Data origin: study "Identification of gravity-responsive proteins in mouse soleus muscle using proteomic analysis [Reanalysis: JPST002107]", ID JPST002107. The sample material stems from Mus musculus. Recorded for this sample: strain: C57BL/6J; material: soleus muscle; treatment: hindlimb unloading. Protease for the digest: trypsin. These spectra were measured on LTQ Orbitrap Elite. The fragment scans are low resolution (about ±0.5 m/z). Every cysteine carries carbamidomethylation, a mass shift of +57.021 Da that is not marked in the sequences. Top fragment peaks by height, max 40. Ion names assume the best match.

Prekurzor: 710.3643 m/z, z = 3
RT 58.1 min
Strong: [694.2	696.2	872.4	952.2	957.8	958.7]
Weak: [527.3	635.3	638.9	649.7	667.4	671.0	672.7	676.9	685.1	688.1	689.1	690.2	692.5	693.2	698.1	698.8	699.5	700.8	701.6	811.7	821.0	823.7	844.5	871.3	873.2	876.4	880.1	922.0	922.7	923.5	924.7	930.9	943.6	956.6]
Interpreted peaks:
y13^2 823.7
y14^2 880.1
y16^2 952.2
b14^2 844.5
Suggested sequence: LLGSLDIDHNQYK(carb)FGHTK
Confidence: 0.30
Also possible: none close
Precursor neutral mass: 2128.071 Da